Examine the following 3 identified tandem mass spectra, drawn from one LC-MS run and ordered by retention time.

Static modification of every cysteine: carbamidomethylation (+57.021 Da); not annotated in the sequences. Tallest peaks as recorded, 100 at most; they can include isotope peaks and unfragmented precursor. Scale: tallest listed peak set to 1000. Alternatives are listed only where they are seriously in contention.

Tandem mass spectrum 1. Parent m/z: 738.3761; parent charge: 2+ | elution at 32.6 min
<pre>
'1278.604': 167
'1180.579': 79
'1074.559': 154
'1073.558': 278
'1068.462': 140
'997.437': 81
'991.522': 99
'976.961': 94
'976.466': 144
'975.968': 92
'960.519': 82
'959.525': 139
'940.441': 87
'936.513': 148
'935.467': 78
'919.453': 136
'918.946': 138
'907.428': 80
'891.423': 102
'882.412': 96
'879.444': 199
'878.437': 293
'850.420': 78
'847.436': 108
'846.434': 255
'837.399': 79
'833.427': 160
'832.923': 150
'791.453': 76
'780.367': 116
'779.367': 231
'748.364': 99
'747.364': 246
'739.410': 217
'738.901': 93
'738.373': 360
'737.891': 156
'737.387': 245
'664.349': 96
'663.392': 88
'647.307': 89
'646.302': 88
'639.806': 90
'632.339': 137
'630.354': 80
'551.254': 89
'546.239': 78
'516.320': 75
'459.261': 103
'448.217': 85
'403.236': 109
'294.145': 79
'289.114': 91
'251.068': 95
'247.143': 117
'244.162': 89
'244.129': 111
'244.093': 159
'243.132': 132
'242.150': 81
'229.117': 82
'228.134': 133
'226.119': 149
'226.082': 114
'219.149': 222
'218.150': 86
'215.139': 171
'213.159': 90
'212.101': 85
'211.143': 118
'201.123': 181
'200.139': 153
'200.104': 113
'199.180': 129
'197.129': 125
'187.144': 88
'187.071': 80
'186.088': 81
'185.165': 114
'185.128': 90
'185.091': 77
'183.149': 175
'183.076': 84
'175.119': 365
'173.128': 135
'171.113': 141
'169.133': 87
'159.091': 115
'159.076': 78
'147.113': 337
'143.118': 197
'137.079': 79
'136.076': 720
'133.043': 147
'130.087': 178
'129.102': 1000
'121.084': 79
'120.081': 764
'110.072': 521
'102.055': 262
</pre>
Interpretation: SSNINLVDLAGSER selected as M+1, probability 85%
Observed mass: 1474.738 Da (M+1 peak); Residues the ladder does not order: S1-N3, L9-A10, G11-E13
Marked peaks:
m/z 102.055: E immonium
m/z 175.119: y1+
m/z 289.114: b3+
m/z 448.217: y4+
m/z 632.339: y6+
m/z 747.364: y7+
m/z 748.364: y7+ isotope
m/z 846.434: y8+
m/z 847.436: y8+ isotope
m/z 959.525: y9+
m/z 1073.558: y10+
m/z 1074.559: y10+ isotope

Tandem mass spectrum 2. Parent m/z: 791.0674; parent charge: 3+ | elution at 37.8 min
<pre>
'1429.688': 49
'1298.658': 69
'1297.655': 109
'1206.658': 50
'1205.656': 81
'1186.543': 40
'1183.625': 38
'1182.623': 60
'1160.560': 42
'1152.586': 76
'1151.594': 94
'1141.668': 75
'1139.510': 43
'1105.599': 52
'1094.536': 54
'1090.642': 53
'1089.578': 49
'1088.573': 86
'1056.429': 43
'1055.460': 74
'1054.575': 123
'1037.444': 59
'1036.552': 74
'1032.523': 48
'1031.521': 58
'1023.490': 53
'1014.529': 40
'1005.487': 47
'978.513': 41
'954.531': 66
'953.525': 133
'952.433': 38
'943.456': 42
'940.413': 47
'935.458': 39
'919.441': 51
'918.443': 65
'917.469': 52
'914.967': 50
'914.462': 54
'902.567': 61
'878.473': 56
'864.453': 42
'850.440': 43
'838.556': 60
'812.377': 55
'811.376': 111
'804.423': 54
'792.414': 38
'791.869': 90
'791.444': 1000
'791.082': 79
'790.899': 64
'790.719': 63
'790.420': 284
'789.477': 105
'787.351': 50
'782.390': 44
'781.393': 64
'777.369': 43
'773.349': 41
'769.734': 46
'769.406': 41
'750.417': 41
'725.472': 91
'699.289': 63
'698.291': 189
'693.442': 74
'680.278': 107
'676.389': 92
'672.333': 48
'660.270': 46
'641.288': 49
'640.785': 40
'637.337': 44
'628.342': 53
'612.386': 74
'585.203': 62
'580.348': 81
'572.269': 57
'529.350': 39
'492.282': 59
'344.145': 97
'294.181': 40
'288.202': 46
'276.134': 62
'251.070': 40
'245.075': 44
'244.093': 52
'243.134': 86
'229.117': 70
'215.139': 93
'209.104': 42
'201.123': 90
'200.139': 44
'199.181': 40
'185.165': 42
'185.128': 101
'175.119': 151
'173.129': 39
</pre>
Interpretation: LDDAKEDSYKDSTLIM[Oxidation]QLLR selected as M+1, probability 99%
Observed mass: 2370.180 Da (M+1 peak); Residues the ladder does not order: L1-D2, S8-Y9, S12-T13, Q17-L18
Marked peaks:
m/z 175.119: y1+
m/z 201.123: a2+
m/z 229.117: b2+
m/z 288.202: y2+
m/z 344.145: b3+
m/z 529.350: y4+
m/z 612.386: y5-CH4SO+
m/z 640.785: b11++
m/z 641.288: b11++ isotope
m/z 672.333: b6+
m/z 676.389: y5+
m/z 725.472: y6-CH4SO+
m/z 769.406: parent-CH4SO+++
m/z 769.734: parent-CH4SO+++ isotope
m/z 787.351: b7+
m/z 838.556: y7-CH4SO+
m/z 902.567: y7+
m/z 914.462: y15++
m/z 914.967: y15++ isotope
m/z 978.513: y16++
m/z 1037.444: b9+
m/z 1090.642: y9+
m/z 1205.656: y10+
m/z 1206.658: y10+ isotope

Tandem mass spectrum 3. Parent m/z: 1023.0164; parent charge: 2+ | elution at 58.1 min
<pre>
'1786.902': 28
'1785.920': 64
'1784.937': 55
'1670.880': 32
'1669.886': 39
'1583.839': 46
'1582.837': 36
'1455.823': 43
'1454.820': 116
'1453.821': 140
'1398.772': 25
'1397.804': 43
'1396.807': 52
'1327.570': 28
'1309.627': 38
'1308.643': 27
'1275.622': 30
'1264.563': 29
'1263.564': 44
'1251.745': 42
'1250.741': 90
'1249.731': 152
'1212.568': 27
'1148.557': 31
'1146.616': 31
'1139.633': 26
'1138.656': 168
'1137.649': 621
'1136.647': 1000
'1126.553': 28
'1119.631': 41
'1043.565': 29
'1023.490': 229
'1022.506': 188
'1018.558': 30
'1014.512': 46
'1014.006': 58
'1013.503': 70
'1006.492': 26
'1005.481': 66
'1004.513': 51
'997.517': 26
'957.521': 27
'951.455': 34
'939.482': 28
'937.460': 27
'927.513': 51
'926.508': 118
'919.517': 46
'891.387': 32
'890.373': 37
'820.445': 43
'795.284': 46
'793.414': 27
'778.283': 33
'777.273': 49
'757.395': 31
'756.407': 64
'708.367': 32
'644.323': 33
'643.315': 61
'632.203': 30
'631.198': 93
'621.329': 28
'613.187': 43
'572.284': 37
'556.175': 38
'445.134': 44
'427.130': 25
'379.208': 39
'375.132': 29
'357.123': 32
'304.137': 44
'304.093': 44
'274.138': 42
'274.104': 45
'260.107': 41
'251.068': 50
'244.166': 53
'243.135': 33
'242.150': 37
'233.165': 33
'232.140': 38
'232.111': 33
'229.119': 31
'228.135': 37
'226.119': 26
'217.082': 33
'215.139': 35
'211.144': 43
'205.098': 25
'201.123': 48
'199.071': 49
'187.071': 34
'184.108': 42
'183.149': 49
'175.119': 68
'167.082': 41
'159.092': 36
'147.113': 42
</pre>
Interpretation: QMDSEGFIPIGLIASFYR selected as M+1, probability 99%
Observed mass: 2044.018 Da (M+1 peak); Residues the ladder does not order: Q1-M2, P9-I10, G11-L12, S15-Y17
Marked peaks:
m/z 175.119: y1+
m/z 183.149: int(IP-CO)
m/z 187.071: int(EG)
m/z 199.071: int(SE-H2O)
m/z 205.098: int(GF)
m/z 211.144: int(IP)
m/z 217.082: int(SE)
m/z 232.111: a2+
m/z 260.107: b2+
m/z 274.104: int(SEG)
m/z 357.123: b3-H2O+
m/z 375.132: b3+
m/z 445.134: b4-NH3+
m/z 572.284: y4+
m/z 631.198: b6-NH3+
m/z 632.203: b6-NH3+ isotope
m/z 643.315: y5+
m/z 644.323: y5+ isotope
m/z 756.407: y6+
m/z 777.273: b7-H2O+
m/z 778.283: b7-H2O+ isotope
m/z 795.284: b7+
m/z 890.373: b8-H2O+
m/z 926.508: y8+
m/z 927.513: y8+ isotope
m/z 1013.503: parent-H2O++
m/z 1014.006: parent-H2O++ isotope
m/z 1014.512: parent-H2O++ 2nd isotope
m/z 1119.631: y10-NH3+
m/z 1136.647: y10+
m/z 1137.649: y10+ isotope
m/z 1138.656: y10+ 2nd isotope
m/z 1249.731: y11+
m/z 1250.741: y11+ isotope
m/z 1251.745: y11+ 2nd isotope
m/z 1396.807: y12+
m/z 1397.804: y12+ isotope
m/z 1453.821: y13+
m/z 1454.820: y13+ isotope
m/z 1455.823: y13+ 2nd isotope
m/z 1582.837: y14+
m/z 1583.839: y14+ isotope
m/z 1669.886: y15+
m/z 1670.880: y15+ isotope
m/z 1784.937: y16+

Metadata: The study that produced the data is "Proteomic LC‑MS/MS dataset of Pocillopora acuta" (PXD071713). The sample originates from Pocillopora acuta. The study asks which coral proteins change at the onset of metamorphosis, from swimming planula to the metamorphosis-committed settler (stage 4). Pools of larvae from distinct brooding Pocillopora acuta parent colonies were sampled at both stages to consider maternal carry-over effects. Sample details: material: whole larvae (pool of 10); time: stage 4 settler. The peptides result from digestion with trypsin. Instrument = Q Exactive HF; fragmentation = HCD.